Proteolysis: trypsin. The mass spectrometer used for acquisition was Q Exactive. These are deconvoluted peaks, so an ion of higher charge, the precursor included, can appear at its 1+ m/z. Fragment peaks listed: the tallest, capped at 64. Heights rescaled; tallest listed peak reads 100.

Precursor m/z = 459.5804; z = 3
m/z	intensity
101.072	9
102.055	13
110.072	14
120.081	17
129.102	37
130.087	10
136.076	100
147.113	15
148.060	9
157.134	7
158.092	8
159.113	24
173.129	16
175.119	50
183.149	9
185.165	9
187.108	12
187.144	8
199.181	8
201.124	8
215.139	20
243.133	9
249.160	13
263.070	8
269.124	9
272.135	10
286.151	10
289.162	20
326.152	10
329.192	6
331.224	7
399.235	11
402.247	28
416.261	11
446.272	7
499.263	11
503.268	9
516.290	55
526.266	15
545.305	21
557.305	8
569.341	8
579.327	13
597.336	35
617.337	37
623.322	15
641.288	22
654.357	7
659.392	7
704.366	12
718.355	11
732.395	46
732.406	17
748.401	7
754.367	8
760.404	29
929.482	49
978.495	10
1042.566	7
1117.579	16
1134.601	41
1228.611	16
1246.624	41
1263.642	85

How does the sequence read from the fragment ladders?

Converting the precursor at m/z 459.5804 (3+) to neutral mass gives 1375.719 Da.

y series | from C-terminus | start H2O + H+ (19.018):
y1 175.119: +156.101 = R
y2 289.162: +114.043 = N
y3 402.247: +113.085 = L/I
y4 516.290: +114.043 = N
y5 617.337: +101.047 = T
y? 978.495: +361.158 = an unassigned stretch
y? 1134.601: +156.106 = R
y? 1263.642: +129.041 = E
MH+ - last y ion: 113.08 = L/I

b ladder, starting at 1.007 for a proton, read from the N-terminus:
b2 243.133: +242.126 = a gap consistent with E + L/I, or K + N
b3 399.235: +156.102 = R
b5 597.336: +198.101 = a gap consistent with P + T
b6 760.404: +163.068 = Y

Combined: LER<gap 198.101>YTNLNR. These steps give only the mass of each gap. L is written for L/I.

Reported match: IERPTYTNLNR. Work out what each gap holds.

198.101 = PT (calculated 198.100)
Its calculated mass is 1375.721 Da, and the precursor gives 1375.719.

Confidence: confident
Marked peaks:
ion	m/z
y1	175.12
y2	289.16
y3	402.25
y4	516.29
y5	617.34
y8	978.50
y9	1134.60
y10	1263.64
b2	243.13
b3	399.24
b5	597.34
b6	760.40
y1-NH3	158.09
y2-NH3	272.14
y4-NH3	499.26
y9-NH3	1117.58
y10-NH3	1246.62
y10-H2O++	623.32
b5-H2O	579.33
a2	215.14
a5	569.34
a6	732.41
internal-ER	286.15
immonium E	102.06
immonium Y	136.08